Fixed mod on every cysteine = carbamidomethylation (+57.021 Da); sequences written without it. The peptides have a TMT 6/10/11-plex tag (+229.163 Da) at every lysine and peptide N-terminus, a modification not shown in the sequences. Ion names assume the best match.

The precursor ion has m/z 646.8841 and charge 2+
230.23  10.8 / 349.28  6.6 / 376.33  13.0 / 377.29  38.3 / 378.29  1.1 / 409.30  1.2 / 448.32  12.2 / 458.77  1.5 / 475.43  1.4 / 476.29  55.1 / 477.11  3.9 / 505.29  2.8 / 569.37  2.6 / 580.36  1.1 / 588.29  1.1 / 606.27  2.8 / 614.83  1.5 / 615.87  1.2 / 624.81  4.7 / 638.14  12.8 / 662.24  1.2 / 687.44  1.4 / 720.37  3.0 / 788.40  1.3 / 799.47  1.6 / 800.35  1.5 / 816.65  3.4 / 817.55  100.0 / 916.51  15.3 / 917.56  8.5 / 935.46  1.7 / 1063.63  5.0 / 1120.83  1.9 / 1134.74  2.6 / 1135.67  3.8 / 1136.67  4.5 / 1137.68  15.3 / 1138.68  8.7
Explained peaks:
- a1, 349.28
- y1, 376.33
- b1, 377.29
- b1 isotope, 378.29
- a2, 448.32
- b2, 476.29
- b2 isotope, 477.11
- y2, 505.29
- y3, 606.27
- prec-H2O²⁺, 638.14
- b4, 687.44
- y4, 720.37
- b5, 788.40
- y5, 817.55
- y6, 916.51
Candidates, best first:
  FVPNTEK 0.99
Modified residues: only the fixed ones; Monoisotopic mass: 1291.7542 Da; Share of listed intensity explained: 76%; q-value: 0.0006; Protein: dynamin GTPase (PAPYR_3413, A0ABQ8UNK2); Taxon: Paratrimastix pyriformis; Neutral mass: 1291.754 Da; Stretches of unproven order: none

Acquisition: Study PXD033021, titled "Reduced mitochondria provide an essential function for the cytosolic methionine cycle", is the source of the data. Organism of origin: Paratrimastix pyriformis. The protein sample was treated with trypsin for digestion. Mass spectrometer: Orbitrap Fusion. Fragmentation method: CID. Fragment masses are of low resolution, good to about 0.5 m/z.